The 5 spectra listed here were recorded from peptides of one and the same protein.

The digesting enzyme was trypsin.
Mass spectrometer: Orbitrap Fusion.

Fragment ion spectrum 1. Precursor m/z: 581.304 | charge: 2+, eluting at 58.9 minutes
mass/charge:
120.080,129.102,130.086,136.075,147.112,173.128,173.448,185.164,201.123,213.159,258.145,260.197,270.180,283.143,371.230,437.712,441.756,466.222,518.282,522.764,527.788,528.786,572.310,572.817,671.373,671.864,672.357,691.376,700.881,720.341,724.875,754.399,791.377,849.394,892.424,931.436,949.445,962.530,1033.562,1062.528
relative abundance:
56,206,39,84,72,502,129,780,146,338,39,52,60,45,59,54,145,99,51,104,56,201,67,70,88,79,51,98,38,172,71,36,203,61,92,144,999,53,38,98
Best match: VLGTASDEELK, 99%
Labelled peaks:
| m/z | ion |
|---|---|
| 147.11 | y1 +K |
| 260.20 | y2 +L |
| 518.28 | y4 +EE |
| 720.34 | y6 +SD |
| 791.38 | y7 +A |
| 892.42 | y8 +T |
| 949.45 | y9 +G |
| 1062.53 | y10 +L |
| 213.16 | b2 +VL |
| 270.18 | b3 +G |
| 371.23 | b4 +T |
| 129.10 | y1-H2O |
| 130.09 | y1-NH3 |
| 437.71 | y8-H2O++ |
| 931.44 | y9-H2O |
| 466.22 | y9-H2O++ |
| 522.76 | y10-H2O++ |
| 185.16 | a2 |

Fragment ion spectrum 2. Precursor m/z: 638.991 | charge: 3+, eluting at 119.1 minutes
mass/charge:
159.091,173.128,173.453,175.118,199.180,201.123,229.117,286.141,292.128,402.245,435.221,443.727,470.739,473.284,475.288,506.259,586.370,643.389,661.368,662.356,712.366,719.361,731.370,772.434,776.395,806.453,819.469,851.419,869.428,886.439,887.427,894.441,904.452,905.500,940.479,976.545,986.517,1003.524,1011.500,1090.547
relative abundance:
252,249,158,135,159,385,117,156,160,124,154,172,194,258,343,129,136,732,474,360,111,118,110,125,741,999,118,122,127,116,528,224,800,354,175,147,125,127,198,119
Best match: VTYQGLYSVQDWGSAIK, 99%
Labelled peaks:
| m/z | ion |
|---|---|
| 475.29 | y5 |
| 661.37 | y6 +W |
| 776.40 | y7 +D |
| 904.45 | y8 +Q |
| 1003.52 | y9 +V |
| 1090.55 | y10 +S |
| 712.37 | y13++ +GLY |
| 201.12 | b2 +VT |
| 662.36 | b6 |
| 886.44 | y8-H2O |
| 887.43 | y8-NH3 |
| 443.73 | y8-H2O++ |
| 894.44 | b8-H2O |
| 173.13 | a2 |
| 292.13 | int(YQ) |
| 159.09 | imm W |

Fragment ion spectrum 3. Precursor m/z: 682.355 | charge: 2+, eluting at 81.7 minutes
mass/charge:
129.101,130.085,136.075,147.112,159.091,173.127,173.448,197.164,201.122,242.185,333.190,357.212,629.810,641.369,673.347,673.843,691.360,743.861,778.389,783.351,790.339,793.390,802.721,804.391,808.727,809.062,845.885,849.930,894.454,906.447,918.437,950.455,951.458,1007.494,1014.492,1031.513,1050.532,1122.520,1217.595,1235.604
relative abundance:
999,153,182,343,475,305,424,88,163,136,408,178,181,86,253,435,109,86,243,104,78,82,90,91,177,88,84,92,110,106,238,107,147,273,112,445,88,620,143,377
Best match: KLDTQSMNLWK, 99%
Labelled peaks:
| m/z | ion |
|---|---|
| 147.11 | y1 +K |
| 333.19 | y2 +W |
| 691.36 | y5 +MNL |
| 778.39 | y6 +S |
| 906.45 | y7 +Q |
| 1007.49 | y8 +T |
| 1122.52 | y9 +D |
| 1235.60 | y10 +L |
| 242.19 | b2 +KL |
| 357.21 | b3 +D |
| 673.35 | b6 +TQS |
| 804.39 | b7 +M |
| 918.44 | b8 +N |
| 1031.51 | b9 +L |
| 1217.60 | b10 +W |
| 129.10 | y1-H2O |
| 130.09 | y1-NH3 |
| 1014.49 | b9-NH3 |
| 673.84 | prec-NH3++ |
| 159.09 | imm W |

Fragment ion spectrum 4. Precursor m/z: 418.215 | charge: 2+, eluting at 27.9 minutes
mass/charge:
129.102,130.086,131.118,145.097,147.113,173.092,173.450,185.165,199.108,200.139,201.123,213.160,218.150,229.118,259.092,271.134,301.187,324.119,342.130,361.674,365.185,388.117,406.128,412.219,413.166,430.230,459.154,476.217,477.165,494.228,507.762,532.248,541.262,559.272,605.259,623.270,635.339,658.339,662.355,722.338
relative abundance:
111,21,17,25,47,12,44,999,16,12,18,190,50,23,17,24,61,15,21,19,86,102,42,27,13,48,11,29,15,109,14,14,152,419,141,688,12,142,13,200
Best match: LVEEM[Oxidation]AK, 99%
Labelled peaks:
| m/z | ion |
|---|---|
| 147.11 | y1 +K |
| 218.15 | y2 +A |
| 365.19 | y3 +M[Oxidation] |
| 494.23 | y4 +E |
| 623.27 | y5 +E |
| 722.34 | y6 +V |
| 361.67 | y6++ |
| 213.16 | b2 +LV |
| 129.10 | y1-H2O |
| 130.09 | y1-NH3 |
| 200.14 | y2-H2O |
| 201.12 | y2-NH3 |
| 301.19 | y3-CH4SO |
| 430.23 | y4-CH4SO |
| 476.22 | y4-H2O |
| 559.27 | y5-CH4SO |
| 605.26 | y5-H2O |
| 658.34 | y6-CH4SO |
| 185.17 | a2 |
| 229.12 | int(VE) |
| 259.09 | int(EE) |
| 388.12 | int(EEM[Oxidation]-H2O) |
| 406.13 | int(EEM[Oxidation]) |
| 477.17 | int(EEM[Oxidation]A) |

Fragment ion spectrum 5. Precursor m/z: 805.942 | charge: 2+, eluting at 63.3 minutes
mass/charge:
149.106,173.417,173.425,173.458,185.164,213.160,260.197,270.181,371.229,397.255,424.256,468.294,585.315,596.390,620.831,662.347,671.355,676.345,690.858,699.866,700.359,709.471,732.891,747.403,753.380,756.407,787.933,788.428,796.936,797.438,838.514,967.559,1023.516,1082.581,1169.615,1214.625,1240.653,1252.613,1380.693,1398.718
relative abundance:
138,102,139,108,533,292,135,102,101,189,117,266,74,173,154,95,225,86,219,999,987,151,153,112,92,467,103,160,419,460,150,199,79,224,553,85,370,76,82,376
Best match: VLGTASDEELKAHLK, 99%
Labelled peaks:
| m/z | ion |
|---|---|
| 260.20 | y2 +LK |
| 397.26 | y3 +H |
| 468.29 | y4 +A |
| 596.39 | y5 +K |
| 709.47 | y6 +L |
| 838.51 | y7 +E |
| 967.56 | y8 +E |
| 1082.58 | y9 +D |
| 1169.62 | y10 +S |
| 585.32 | y10++ |
| 1240.65 | y11 +A |
| 620.83 | y11++ |
| 671.36 | y12++ +T |
| 1398.72 | y13 +G |
| 699.87 | y13++ |
| 756.41 | y14++ +L |
| 213.16 | b2 +VL |
| 270.18 | b3 +G |
| 371.23 | b4 +T |
| 1214.63 | b12 |
| 676.35 | b13++ +H |
| 732.89 | b14++ +L |
| 662.35 | y12-H2O++ |
| 690.86 | y13-H2O++ |
| 747.40 | y14-H2O++ |
| 424.26 | b5-H2O |
| 185.16 | a2 |
| 796.94 | prec-H2O++ |
| 797.44 | prec-H2O++ M+1 |

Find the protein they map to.
Uroporphyrinogen decarboxylase (ABID13_002836, A0A3E2VSA2, Enterocloster citroniae).

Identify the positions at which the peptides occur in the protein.
KLDTQSMNLWK (15-25), VTYQGLYSVQDWGSAIK (55-71), LVEEMAK (177-183), VLGTASDEELK (280-290), VLGTASDEELKAHLK (280-294).

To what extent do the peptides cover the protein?
Of 332 residues, they cover 50 (15%).